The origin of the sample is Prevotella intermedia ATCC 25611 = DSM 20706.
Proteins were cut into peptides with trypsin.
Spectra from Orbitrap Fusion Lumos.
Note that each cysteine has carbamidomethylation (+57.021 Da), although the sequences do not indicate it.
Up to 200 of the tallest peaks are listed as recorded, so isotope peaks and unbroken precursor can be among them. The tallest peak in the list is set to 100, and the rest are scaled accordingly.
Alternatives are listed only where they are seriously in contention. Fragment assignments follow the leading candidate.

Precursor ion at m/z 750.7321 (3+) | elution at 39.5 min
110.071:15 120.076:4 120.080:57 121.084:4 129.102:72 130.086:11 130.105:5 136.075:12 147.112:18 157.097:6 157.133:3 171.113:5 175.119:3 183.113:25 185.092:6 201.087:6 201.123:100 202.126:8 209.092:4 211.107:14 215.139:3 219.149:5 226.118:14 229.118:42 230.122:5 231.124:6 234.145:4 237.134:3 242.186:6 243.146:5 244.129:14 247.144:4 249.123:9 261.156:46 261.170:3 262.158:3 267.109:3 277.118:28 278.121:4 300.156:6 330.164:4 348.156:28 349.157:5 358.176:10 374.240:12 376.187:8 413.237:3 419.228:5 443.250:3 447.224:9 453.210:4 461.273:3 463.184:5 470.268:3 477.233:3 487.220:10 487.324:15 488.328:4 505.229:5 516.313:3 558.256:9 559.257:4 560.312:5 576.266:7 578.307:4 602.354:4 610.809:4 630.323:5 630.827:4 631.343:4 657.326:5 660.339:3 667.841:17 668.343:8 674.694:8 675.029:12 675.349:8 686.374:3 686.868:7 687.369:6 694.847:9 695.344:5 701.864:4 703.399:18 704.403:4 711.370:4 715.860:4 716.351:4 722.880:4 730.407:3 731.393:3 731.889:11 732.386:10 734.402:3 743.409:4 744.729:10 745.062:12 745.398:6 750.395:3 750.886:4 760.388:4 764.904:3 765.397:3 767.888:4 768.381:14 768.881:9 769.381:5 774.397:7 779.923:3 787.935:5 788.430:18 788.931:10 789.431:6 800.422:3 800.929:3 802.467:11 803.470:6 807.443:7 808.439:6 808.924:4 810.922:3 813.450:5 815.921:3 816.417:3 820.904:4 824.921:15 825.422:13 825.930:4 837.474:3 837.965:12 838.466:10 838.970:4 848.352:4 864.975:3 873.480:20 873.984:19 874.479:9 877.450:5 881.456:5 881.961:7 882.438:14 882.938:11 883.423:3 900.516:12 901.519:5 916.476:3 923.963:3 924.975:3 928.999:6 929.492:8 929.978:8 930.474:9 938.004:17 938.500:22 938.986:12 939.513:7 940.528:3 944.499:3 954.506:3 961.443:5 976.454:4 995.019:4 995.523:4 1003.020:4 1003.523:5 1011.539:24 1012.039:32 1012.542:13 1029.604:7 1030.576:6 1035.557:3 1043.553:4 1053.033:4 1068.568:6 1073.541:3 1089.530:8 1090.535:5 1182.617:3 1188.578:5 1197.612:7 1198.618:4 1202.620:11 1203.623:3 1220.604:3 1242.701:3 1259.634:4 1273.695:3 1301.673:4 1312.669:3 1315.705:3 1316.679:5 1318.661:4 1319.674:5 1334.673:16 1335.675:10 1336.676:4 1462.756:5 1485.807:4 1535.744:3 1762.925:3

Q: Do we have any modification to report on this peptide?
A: Yes, it has deamidation on Q11.

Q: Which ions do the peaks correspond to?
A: 147.11 y1 +K, 261.16 y2 +N, 374.24 y3 +I, 487.32 y4 +L, 602.35 y5 +D, 703.40 y6 +T, 802.47 y7 +V, 470.27 y8++ +H, 1068.57 y9 +Q[Deamidated], 1197.61 y10 +E, 1334.67 y11 +H, 667.84 y11++, 1462.76 y12 +K, 731.89 y12++, 837.97 y14++ +VL, 873.48 y15++ +A, 938.00 y16++ +E, 1011.54 y17++ +F, 674.69 y17+++, 229.12 b2 +EV, 376.19 b3 +F, 505.23 b4 +E, 576.27 b5 +A, 1182.62 b10, 774.40 b13++ +Q[Deamidated]HV, 824.92 b14++ +T, 882.44 b15++ +D, 938.99 b16++ +L, 129.10 y1-H2O, 130.09 y1-NH3, 243.15 y2-H2O, 244.13 y2-NH3, 686.37 y6-NH3, 722.88 y12-H2O++, 779.92 y13-NH3++, 864.98 y15-NH3++, 929.00 y16-H2O++, 929.49 y16-NH3++, 1003.02 y17-NH3++, 211.11 b2-H2O, 358.18 b3-H2O, 487.22 b4-H2O, 558.26 b5-H2O, 657.33 b6-H2O, 1035.56 b9-H2O, 715.86 b12-H2O++, 716.35 b12-NH3++, 765.40 b13-H2O++, 815.92 b14-H2O++, 929.98 b16-H2O++, 201.12 a2, 477.23 a4, 744.73 prec-H2O+++, 171.11 AV internal, 201.09 EA internal, 219.15 VF-CO internal, 237.13 HV internal, 242.19 LK internal, 247.14 VF internal, 249.12 FE-CO internal, 267.11 HE internal, 277.12 FE internal, 300.16 EAV internal, 330.16 TDL internal, 348.16 FEA internal, 413.24 EAVL internal, 443.25 TDLI internal, 447.22 VFEA internal, 453.21 HVTD internal, 110.07 imm. H, 120.08 imm. F, 121.08 imm. F iso1, 130.11 y1-H2O iso1, 202.13 a2 iso1, 230.12 b2 iso1, 262.16 y2 iso1, 278.12 FE internal iso1, 349.16 FEA internal iso1, 488.33 y4 iso1, 559.26 b5-H2O iso1, 668.34 y11++ iso1, 675.03 y17+++ iso1, 704.40 y6 iso1, 732.39 y12++ iso1, 745.06 prec-H2O+++ iso1, 745.40 prec-H2O+++ iso2, 803.47 y7 iso1, 816.42 b14-H2O++ iso1, 825.42 b14++ iso1, 825.93 b14++ iso2, 838.47 y14++ iso1, 838.97 y14++ iso2, 873.98 y15++ iso1, 874.48 y15++ iso2, 882.94 b15++ iso1, 930.47 b16-H2O++ iso1, 938.50 y16++ iso1, 1003.52 y17-NH3++ iso1, 1012.04 y17++ iso1, 1012.54 y17++ iso2, 1198.62 y10 iso1, 1335.68 y11 iso1, 1336.68 y11 iso2

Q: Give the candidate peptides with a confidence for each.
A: EVFEAVLKHEQ[Deamidated]HVTDLINK
Posterior probability: 98%
Lower-ranked matches: none